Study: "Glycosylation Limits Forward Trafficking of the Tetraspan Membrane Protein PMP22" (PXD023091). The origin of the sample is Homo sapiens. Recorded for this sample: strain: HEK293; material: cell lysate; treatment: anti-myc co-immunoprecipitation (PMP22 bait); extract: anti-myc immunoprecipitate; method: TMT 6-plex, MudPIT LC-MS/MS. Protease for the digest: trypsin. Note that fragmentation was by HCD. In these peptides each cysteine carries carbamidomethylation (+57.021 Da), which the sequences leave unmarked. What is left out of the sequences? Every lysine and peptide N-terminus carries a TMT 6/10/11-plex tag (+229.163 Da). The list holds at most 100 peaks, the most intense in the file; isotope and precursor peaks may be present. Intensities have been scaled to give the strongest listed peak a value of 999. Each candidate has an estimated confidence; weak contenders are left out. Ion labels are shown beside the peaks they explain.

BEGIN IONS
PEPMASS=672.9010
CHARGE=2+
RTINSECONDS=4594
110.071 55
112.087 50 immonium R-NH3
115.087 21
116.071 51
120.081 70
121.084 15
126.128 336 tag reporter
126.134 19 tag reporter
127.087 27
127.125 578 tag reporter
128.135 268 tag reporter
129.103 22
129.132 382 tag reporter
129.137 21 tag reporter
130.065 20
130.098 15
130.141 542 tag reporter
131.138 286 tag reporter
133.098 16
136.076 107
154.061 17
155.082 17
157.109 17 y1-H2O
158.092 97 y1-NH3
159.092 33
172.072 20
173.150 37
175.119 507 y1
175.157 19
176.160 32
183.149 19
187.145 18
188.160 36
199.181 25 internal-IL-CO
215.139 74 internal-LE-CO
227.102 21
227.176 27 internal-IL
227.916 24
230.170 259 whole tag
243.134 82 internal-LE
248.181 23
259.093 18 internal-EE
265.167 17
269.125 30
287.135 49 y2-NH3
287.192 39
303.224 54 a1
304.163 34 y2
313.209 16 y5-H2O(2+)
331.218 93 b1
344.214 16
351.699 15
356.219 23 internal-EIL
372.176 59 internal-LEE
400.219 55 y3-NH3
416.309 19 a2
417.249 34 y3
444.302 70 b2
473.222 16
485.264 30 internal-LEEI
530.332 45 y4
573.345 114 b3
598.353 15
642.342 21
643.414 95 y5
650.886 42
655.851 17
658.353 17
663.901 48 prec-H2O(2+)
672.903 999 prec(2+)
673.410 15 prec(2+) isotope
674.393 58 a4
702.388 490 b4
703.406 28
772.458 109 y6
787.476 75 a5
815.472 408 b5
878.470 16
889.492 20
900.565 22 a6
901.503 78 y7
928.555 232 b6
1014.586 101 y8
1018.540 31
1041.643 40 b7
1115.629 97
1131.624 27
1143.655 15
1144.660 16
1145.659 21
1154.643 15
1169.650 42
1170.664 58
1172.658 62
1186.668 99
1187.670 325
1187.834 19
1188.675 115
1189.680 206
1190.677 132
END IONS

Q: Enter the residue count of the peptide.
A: 9 residues.

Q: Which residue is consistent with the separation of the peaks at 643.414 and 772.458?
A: Peak-to-peak difference 129.044; matches glutamate (E), residue mass 129.043.

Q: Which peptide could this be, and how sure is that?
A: TLEEILLER
Probability: 99%